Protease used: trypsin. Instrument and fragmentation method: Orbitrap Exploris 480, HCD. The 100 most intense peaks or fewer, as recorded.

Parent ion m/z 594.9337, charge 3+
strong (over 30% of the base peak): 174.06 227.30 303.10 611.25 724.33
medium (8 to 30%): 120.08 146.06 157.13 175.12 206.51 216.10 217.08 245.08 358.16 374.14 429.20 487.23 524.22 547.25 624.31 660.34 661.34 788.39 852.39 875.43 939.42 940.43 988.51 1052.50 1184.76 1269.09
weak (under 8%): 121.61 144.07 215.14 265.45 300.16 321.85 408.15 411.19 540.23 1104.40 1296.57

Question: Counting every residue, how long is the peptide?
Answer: Its length is 15 residues.

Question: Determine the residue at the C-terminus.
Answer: Arginine, symbol R.

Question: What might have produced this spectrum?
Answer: [+42.0106]-MEAIDELSQLSDSM[+15.9949]R (99%)

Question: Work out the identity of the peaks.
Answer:
- y_5, 611.25
- b_1, 174.06
- b_2, 303.10
- y_6, 724.33
- a_1, 146.06
- y_5-CH4SO, 547.25
- y_8-CH4SO, 875.43
- b_3, 374.14
- internal IDE, 358.16
- y_8, 939.42
- internal DE, 245.08
- y_6-CH4SO, 660.34
- internal EAID, 429.20
- y_7, 852.39
- y_4, 524.22
- b_4, 487.23
- y_9-CH4SO, 988.51
- y_6-CH4SO isotope, 661.34
- y_8 isotope, 940.43
- y_7-CH4SO, 788.39
- internal SQ, 216.10
- y_9, 1052.50
- internal DE-CO, 217.08
- y_1, 175.12
- internal AID, 300.16
- y_11, 1296.57